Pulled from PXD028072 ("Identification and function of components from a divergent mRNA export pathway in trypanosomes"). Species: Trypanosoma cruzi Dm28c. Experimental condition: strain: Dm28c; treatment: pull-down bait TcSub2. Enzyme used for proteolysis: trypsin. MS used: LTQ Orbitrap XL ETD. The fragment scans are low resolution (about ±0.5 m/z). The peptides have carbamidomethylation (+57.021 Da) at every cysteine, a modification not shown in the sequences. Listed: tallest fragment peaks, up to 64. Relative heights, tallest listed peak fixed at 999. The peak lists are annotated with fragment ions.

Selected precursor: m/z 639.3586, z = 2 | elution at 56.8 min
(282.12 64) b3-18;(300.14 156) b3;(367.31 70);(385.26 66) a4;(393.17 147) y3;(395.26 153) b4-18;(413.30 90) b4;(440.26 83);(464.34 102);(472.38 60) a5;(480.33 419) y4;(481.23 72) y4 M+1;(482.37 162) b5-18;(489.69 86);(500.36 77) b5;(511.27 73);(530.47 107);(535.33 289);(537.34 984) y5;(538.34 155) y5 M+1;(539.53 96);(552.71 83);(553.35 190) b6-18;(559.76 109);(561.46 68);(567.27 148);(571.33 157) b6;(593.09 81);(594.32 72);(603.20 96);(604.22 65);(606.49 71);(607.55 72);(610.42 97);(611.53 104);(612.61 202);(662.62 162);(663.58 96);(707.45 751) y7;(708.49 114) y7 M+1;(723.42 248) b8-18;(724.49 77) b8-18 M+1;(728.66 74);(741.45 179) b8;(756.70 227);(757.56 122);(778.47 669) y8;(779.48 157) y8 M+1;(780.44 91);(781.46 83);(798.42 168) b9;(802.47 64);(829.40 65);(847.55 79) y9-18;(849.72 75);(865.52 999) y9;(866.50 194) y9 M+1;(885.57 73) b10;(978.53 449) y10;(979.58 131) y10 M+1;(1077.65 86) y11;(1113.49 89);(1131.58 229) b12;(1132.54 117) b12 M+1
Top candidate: EAVLSAAVGSFVK
Conf.: firm
Formula: C58H96N14O18
Matched intensity: 70%
Bonds covered: 9 of 12
From protein: Uncharacterized protein (TCDM_08797, V5BBG5)
Location: 1327-1339
Order taken from the database: E1-A2, A7-V8, F11-V12